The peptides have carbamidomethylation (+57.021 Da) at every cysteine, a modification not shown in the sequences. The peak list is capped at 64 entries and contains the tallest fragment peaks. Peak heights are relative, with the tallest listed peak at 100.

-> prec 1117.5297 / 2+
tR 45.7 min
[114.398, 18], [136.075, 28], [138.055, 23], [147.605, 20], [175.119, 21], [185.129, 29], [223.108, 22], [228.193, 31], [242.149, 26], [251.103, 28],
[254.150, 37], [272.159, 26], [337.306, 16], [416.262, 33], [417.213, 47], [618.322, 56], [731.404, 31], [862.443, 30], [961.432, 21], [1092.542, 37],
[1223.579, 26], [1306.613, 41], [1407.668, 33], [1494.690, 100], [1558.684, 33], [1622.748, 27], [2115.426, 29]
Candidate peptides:
- ALSYLQSTM[Oxidation]MTEMLSDLQR | 95%
Modified residues: oxidation on M9 | Calculated mass: 2233.0429 Da | Explained intensity: 82% | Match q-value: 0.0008 | Precursor neutral mass: 2233.045 Da | Residues whose order the peaks leave open: A1-L2, Y4-Q6, S7-M9, T11-E12, S15-D16, L17-Q18
Ions assigned: 175.119 is y1, 416.262 is y3, 618.322 is y5, 731.404 is y6, 862.443 is y7, 1092.542 is y9, 1223.579 is y10, 1558.684 is y13, 185.129 is b2, 272.159 is b3, 1306.613 is y11-CH4SO, 1407.668 is y12-CH4SO, 1494.690 is y13-CH4SO, 1622.748 is y14-CH4SO, 254.150 is b3-H2O, 417.213 is b4-H2O, 223.108 is int(SY-CO), 242.149 is int(LQ), 251.103 is int(SY), 136.075 is immonium Y

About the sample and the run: Peptides were produced with trypsin as the protease. Instrument for these spectra: Q Exactive.